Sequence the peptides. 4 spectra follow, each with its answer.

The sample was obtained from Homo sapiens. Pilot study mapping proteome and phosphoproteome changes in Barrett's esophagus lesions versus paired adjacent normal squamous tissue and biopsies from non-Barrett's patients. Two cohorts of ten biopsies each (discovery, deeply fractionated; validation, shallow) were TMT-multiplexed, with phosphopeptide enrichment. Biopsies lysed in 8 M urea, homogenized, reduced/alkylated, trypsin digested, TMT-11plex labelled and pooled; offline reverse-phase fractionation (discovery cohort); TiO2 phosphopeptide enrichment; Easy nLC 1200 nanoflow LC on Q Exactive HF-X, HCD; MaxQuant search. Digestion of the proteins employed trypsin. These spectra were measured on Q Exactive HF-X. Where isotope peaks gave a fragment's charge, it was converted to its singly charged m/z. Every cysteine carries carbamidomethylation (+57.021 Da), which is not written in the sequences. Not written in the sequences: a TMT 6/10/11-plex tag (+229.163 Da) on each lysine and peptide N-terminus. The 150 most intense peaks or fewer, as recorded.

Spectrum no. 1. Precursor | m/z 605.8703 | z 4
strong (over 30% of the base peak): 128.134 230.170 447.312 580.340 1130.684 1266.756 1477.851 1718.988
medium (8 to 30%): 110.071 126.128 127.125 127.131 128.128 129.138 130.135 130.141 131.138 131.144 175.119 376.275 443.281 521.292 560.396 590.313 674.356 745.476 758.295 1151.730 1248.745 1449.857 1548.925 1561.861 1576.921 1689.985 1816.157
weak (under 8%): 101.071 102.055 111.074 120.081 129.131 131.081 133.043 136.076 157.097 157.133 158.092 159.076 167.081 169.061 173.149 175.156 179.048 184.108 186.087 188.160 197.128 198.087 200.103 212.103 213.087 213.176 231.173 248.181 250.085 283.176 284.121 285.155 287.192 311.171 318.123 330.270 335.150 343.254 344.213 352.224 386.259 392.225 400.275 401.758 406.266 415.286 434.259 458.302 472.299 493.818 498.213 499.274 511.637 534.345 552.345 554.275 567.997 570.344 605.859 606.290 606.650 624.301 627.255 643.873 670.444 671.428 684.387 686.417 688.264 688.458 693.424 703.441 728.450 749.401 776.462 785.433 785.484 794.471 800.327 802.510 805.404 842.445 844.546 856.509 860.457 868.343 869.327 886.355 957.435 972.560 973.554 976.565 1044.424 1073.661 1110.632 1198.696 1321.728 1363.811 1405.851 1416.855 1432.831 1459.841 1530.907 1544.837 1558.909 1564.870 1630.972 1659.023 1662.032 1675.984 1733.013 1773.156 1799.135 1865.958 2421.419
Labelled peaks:
b8 1266.756
b10 1477.851
tag reporter 128.134
y2 447.312
b4 580.340
tag ion 230.170
a11 1548.925
y1 376.275
b11 1576.921
y5 745.476
imm(H) 110.071
tag reporter 126.128
tag reporter 129.138
y3 560.396
tag reporter 130.141
b3 443.281
tag reporter 127.125
a10 1449.857
tag reporter 128.128
tag reporter 127.131
tag reporter 130.135
tag reporter 131.138
tag reporter 131.144
b7 1151.730
b8-H2O 1248.745
b5 693.424
b10-H2O 1459.841
internal-GQ 186.087
internal-PN 212.103
a4 552.345
b13 1733.013
b12 1675.984
internal-PNV 311.171
a3 415.286
internal-KDP 570.344
y6 844.546
imm(Q) 101.071
b6 794.471
y5-NH3 728.450
b9 1363.811
b1 287.192
y4 688.458
y4-H2O 670.444
tag ion 13C 231.173
b2 344.213
y4-NH3 671.428
b11-H2O 1558.909
internal-DP 213.087
tag reporter 129.131
internal-GQ-CO 158.092
internal-GV 157.097
internal-VGQ 285.155
b6-H2O 776.462
internal-PN-CO 184.108
imm(H) 13C 111.074
internal-KDPN 684.387
Leading candidate: GGVHLTKDPNVVGQLAK
Reliability: 0.99
Next best: none in contention
Source protein: Succinate--CoA ligase [GDP-forming] subunit beta, mitochondrial (SUCLG2, Q96I99)
Neutral mass: 2419.452 Da

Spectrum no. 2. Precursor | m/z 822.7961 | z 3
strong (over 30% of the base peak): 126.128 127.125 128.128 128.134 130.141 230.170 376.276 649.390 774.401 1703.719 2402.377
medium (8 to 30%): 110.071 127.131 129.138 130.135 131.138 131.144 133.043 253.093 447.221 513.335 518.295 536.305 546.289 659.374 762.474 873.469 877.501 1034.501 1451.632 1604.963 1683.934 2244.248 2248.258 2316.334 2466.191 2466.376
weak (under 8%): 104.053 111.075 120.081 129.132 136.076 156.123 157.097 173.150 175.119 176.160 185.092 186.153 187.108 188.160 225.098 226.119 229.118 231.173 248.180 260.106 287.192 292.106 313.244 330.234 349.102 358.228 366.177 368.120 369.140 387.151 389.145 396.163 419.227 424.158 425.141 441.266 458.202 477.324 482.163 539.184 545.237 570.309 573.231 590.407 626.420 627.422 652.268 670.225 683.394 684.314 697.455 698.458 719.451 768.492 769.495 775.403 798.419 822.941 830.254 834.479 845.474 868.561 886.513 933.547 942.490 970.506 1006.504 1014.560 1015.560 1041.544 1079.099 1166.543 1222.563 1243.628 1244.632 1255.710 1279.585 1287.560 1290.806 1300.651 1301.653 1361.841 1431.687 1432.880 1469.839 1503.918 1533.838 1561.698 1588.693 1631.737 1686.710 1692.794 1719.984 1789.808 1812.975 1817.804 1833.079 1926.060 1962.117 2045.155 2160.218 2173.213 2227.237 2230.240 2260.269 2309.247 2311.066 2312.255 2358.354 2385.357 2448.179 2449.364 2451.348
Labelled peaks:
tag reporter 127.125
tag reporter 128.134
tag ion 230.170
tag reporter 128.128
tag reporter 130.141
tag reporter 126.128
y1 376.276
tag reporter 129.138
tag reporter 127.131
prec 2466.376
tag reporter 131.144
tag reporter 131.138
tag reporter 130.135
b7 1034.501
b12-CH4SO 1683.934
y11 1604.963
y4 719.451
b1 358.228
y15-CH4SO 2045.155
b10-CH4SO 1469.839
b5-CH4SO 798.419
y5 834.479
tag ion 13C 231.173
a1 330.234
y2 477.324
a7 1006.504
y6 933.547
tag reporter 129.132
y8 1361.841
y3 590.407
y13 1833.079
y7 1290.806
y10 1503.918
y9 1432.880
b3-CH4SO 570.309
y3-NH3²⁺ 287.192
imm(M) 104.053
y14 1962.117
b13-CH4SO 1812.975
b8-CH4SO 1041.544
y12 1719.984
b10 1533.838
b4-CH4SO 683.394
b7-CH4SO 970.506
b14-CH4SO 1926.060
b2-CH4SO 441.266
Leading candidate: QM(+15.99)ELDTAAAKVDELTK
Reliability: 0.90
Next best: none in contention
Source protein: RelA-associated inhibitor (PPP1R13L, Q8WUF5)
Neutral mass: 2465.366 Da

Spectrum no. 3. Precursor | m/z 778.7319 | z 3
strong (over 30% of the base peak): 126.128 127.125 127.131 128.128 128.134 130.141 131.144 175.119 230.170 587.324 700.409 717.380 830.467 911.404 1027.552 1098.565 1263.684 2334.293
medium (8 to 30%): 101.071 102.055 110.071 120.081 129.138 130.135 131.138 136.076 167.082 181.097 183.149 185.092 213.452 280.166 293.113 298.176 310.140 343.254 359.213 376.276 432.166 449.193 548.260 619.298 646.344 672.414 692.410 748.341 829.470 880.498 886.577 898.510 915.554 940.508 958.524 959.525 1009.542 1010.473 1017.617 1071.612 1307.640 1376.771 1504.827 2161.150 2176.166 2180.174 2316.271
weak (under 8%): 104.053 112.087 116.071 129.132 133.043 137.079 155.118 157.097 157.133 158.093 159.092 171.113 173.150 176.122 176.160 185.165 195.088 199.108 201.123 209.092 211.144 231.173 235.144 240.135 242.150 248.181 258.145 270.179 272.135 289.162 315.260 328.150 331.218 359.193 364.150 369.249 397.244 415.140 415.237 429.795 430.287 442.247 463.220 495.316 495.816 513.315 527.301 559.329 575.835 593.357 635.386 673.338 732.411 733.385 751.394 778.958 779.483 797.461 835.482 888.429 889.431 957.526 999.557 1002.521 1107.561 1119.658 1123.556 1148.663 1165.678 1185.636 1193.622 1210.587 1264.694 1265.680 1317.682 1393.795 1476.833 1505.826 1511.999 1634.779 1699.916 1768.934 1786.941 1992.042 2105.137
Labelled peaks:
b4 700.409
b3 587.324
tag reporter 128.134
y7 911.404
tag ion 230.170
tag reporter 128.128
tag reporter 130.141
b7 1027.552
tag reporter 131.144
y1 175.119
tag reporter 127.125
tag reporter 126.128
tag reporter 127.131
imm(Y) 136.076
y5 619.298
y8 1010.473
tag reporter 129.138
y6 748.341
tag reporter 131.138
y11 1307.640
tag reporter 130.135
internal-PSL 298.176
internal-PSL-H2O 280.166
b7-H2O 1009.542
b6-H2O 880.498
b6 898.510
b1 359.213
y3 449.193
y4 548.260
imm(E) 102.055
y3-NH3 432.166
internal-PTE-H2O 310.140
a4 672.414
y10 1210.587
y9 1123.556
y1-NH3 158.093
y2-NH3 272.135
internal-YEA 364.150
y2 289.162
b14-H2O 1768.934
tag reporter 129.132
y14 1634.779
internal-PTE 328.150
tag ion 13C 231.173
a7 999.557
a3 559.329
imm(Y) 13C 137.079
imm(C(cam)) 133.043
b9-H2O 1193.622
imm(R-NH3) 112.087
internal-PSLV 397.244
b14 1786.941
a1 331.218
a2 430.287
b5 797.461
internal-VYEA 463.220
y1 13C 176.122
Leading candidate: EVELPTEPSLVYEAVCNR
Reliability: 0.99
Next best: none in contention
Source protein: Receptor-interacting serine/threonine-protein kinase 3 (RIPK3, Q9Y572)
Neutral mass: 2333.174 Da

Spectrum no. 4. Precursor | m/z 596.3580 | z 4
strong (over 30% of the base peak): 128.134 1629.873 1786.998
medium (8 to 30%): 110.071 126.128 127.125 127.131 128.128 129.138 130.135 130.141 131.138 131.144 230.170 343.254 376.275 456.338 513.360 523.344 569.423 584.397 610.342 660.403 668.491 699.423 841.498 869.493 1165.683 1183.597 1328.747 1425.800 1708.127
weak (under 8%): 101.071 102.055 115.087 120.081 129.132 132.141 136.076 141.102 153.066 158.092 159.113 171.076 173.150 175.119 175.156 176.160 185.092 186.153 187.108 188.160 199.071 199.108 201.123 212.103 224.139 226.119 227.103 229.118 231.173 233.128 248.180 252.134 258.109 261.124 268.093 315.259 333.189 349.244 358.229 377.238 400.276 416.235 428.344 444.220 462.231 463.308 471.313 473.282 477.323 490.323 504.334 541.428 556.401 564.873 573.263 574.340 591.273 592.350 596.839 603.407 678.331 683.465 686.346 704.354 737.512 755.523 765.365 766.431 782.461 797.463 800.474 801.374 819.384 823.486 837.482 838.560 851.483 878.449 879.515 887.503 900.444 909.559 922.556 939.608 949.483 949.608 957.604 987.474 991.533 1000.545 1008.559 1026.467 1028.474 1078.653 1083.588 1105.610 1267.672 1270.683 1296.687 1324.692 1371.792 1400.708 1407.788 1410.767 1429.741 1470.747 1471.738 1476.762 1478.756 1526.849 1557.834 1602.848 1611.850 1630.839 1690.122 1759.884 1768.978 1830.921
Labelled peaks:
tag reporter 128.134
y8 1425.800
tag ion 230.170
b3 569.423
tag reporter 130.141
tag reporter 127.131
tag reporter 128.128
tag reporter 126.128
b2 456.338
tag reporter 131.144
tag reporter 127.125
tag reporter 130.135
tag reporter 129.138
tag reporter 131.138
y6 1165.683
b1 343.254
y7 1328.747
y1 376.275
b4 668.491
y2 477.323
imm(Y) 136.076
a1 315.259
b6-H2O 838.560
b5-H2O 737.512
tag ion 13C 231.173
y5 1078.653
b5 755.523
b7-H2O 939.608
y4 949.608
tag reporter 129.132
y3 592.350
a2 428.344
a3 541.428
imm(E) 102.055
y3-H2O 574.340
internal-PYSEKD 949.483
y9 1526.849
y8-H2O 1407.788
tag reporter 13C 132.141
Leading candidate: LLIVSTTPYSEKDTK
Reliability: 0.99
Next best: none in contention
Source protein: RuvB-like 2 (RUVBL2, Q9Y230)
Neutral mass: 2381.403 Da